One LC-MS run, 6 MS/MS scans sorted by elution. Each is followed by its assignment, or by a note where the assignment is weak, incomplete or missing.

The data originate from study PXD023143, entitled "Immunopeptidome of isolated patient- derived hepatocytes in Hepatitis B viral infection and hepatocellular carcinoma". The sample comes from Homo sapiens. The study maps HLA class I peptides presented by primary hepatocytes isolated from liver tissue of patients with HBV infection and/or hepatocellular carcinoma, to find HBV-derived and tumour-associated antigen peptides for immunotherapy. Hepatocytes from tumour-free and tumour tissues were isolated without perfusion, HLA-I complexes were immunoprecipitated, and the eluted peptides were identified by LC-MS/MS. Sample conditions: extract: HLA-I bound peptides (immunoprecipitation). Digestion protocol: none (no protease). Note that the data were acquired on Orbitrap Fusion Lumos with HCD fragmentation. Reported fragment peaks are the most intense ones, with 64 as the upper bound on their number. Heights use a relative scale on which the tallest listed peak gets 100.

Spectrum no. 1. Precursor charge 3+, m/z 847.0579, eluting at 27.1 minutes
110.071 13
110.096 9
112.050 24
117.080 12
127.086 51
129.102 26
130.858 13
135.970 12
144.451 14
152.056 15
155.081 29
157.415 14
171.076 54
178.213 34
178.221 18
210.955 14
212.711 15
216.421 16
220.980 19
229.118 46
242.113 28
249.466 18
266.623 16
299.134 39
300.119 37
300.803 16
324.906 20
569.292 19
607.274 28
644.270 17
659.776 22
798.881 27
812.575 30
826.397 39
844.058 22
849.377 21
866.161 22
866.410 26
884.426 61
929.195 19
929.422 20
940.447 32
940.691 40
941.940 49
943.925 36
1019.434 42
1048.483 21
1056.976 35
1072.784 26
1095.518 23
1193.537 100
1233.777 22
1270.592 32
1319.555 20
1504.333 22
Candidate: unknown
Precursor neutral mass: 2538.152 Da

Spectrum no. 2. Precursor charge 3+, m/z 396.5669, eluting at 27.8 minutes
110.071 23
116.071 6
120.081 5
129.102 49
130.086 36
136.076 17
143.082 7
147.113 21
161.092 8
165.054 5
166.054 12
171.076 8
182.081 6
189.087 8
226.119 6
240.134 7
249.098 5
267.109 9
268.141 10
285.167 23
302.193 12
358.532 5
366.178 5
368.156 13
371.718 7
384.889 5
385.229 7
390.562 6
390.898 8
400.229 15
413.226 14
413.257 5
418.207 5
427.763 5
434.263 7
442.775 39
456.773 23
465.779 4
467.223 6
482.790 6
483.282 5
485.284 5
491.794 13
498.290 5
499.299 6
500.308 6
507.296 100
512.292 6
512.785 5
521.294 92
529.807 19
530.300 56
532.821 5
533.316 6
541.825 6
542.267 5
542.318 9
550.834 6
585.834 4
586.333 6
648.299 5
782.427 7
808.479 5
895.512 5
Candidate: STQRLRGLEK
P(correct): 0.98
Chemical formula: C49H90N18O16 | Precursor neutral mass: 1186.679 Da | Residues the ladder does not order: Q3-L5
Annotated peaks:
147.113,y1+
500.308,y8++
550.834,y9++
189.087,b2+
586.333,b5+
371.718,b6++
400.229,b7++
456.773,b8++
521.294,b9++
129.102,y1-H2O+
130.086,y1-NH3+
427.763,y7-NH3++
491.794,y8-NH3++
541.825,y9-H2O++
542.318,y9-NH3++
171.076,b2-H2O+
782.427,b7-NH3+
895.512,b8-NH3+
512.292,b9-H2O++
512.785,b9-NH3++
161.092,a2+
390.562,parent-H2O+++
499.299,int. TQRL
390.898,parent-H2O+++ isotope
Another precursor seems to contribute: RQQETEHVY/3 at m/z 397.19, with y1+ 182.081, b2+ 285.167, b3+ 413.226, y3+ 418.207, b4+ 542.267, y5+ 648.299

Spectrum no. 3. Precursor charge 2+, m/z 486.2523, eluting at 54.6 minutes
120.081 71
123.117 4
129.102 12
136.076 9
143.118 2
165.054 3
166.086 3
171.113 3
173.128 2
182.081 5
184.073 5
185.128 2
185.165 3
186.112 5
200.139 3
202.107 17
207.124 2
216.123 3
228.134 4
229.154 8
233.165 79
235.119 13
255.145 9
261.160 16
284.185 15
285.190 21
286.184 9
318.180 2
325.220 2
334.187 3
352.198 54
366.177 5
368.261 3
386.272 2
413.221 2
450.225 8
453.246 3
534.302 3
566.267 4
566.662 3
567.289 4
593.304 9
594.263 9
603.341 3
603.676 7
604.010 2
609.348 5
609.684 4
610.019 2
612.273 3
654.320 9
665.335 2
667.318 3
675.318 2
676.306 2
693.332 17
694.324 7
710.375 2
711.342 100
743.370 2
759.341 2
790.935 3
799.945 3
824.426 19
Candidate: FLGSNTPHV
P(correct): 0.99
Chemical formula: C44H66N12O13 | Precursor neutral mass: 970.490 Da | Residues the ladder does not order: H8-V9
Annotated peaks:
255.145,y2+
352.198,y3+
453.246,y4+
567.289,y5+
654.320,y6+
711.342,y7+
824.426,y8+
261.160,b2+
318.180,b3+
334.187,y3-H2O+
693.332,y7-H2O+
233.165,a2+
143.118,int. LG-CO
171.113,int. LG
207.124,int. PH-CO
235.119,int. PH
120.081,imm. F

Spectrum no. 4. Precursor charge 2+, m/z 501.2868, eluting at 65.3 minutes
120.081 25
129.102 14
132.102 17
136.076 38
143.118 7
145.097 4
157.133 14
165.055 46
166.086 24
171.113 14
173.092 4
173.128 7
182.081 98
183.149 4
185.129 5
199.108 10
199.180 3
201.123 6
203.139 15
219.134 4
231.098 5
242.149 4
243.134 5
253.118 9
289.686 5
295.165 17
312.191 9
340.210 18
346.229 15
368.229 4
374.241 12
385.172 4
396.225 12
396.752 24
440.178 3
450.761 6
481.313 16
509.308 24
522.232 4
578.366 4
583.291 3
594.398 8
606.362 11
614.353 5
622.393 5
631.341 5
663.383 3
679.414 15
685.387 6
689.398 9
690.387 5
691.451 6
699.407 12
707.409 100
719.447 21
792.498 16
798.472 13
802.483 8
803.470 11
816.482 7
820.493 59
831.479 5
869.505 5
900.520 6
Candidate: LPGQLPTLY
P(correct): 0.90
Chemical formula: C48H76N10O13 | Precursor neutral mass: 1000.559 Da | Residues the ladder does not order: L1-Q4
Annotated peaks:
182.081,y1+
295.165,y2+
396.225,b4+
509.308,b5+
606.362,b6+
707.409,b7+
820.493,b8+
689.398,b7-H2O+
690.387,b7-NH3+
802.483,b8-H2O+
803.470,b8-NH3+
183.149,a2+
368.229,a4+
481.313,a5+
578.366,a6+
679.414,a7+
792.498,a8+
171.113,int. PT-CO
199.108,int. PT
242.149,int. QL
312.191,int. LPT
136.076,imm. Y

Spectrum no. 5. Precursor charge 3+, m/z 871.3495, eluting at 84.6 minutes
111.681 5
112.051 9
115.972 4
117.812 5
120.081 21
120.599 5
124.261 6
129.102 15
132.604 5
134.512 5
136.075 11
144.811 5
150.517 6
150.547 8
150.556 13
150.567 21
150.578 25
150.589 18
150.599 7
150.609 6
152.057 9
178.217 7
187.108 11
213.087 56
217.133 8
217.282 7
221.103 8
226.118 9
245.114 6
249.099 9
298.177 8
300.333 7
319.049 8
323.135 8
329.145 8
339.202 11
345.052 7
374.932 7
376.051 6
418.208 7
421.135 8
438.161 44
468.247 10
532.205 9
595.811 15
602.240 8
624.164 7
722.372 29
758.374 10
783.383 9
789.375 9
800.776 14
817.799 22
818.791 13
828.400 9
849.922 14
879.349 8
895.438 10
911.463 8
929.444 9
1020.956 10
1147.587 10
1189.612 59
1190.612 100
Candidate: none found
Precursor neutral mass: 2611.027 Da

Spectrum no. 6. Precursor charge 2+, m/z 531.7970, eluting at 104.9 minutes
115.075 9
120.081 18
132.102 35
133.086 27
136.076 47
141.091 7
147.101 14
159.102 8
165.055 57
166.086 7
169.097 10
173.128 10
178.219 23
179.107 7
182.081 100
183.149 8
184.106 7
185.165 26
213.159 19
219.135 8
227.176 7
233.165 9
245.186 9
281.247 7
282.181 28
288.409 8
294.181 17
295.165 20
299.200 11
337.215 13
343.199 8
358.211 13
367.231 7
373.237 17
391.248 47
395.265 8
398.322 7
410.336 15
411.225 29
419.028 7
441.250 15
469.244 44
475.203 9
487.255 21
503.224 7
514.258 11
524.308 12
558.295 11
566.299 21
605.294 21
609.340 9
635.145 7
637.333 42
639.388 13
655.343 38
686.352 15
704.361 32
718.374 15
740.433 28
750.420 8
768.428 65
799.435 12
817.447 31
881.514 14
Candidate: LPALEPFLY
P(correct): 0.90
Chemical formula: C54H79N9O13 | Precursor neutral mass: 1061.579 Da | Residues the ladder does not order: L1-A3, P6-F7
Annotated peaks:
182.081,y1+
295.165,y2+
282.181,b3+
395.265,b4+
524.308,b5+
768.428,b7+
881.514,b8+
750.420,b7-H2O+
183.149,a2+
740.433,a7+
358.211,int. PFL
411.225,int. PALE
487.255,int. LEPF
655.343,int. PALEPF
120.081,imm. F
136.076,imm. Y